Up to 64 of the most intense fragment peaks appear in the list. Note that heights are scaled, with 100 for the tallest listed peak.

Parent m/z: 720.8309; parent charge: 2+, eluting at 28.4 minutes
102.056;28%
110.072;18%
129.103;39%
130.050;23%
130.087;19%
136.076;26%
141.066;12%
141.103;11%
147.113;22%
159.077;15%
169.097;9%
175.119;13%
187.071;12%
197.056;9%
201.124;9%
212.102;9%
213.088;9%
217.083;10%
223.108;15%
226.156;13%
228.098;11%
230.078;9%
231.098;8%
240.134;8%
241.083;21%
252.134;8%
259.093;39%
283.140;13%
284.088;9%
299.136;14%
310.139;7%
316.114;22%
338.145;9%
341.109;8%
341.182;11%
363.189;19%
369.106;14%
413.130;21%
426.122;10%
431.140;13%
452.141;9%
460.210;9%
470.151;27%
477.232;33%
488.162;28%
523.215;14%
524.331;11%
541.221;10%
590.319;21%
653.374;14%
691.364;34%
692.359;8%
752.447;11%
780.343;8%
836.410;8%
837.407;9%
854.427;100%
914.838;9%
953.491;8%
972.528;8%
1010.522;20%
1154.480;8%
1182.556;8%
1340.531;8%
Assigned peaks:
147.11 y1 +K
363.19 y3 +SE
477.23 y4 +N
590.32 y5 +L
691.36 y6 +T
854.43 y7 +Y
953.49 y8 +V
1010.52 y9 +G
1182.56 y11 +GD
130.05 b1 +[Formyl]-T
259.09 b2 +E
316.11 b3 +G
431.14 b4 +D
488.16 b5 +G
129.10 y1-H2O
130.09 y1-NH3
460.21 y4-NH3
836.41 y7-H2O
837.41 y7-NH3
241.08 b2-H2O
413.13 b4-H2O
470.15 b5-H2O
102.06 a1
231.10 a2
159.08 int EG-CO
187.07 int EG
217.08 int SE
230.08 int GDG
136.08 imm Y
Call: [Formyl]-TEGDGVYTLNSEK
Probability: 65%
Could also be: T[Formyl]EGDGVYTLNSEK, probability 25%
Neutral mass: 1439.647 Da

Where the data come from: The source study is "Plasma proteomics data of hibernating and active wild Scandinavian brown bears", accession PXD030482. Sampled organism(s): Ursus arctos arctos. Sample details: material: blood plasma (EDTA); extract: 50K MWCO filter permeate. The enzyme used for digestion was trypsin. Instrument = Q Exactive HF; fragmentation = HCD.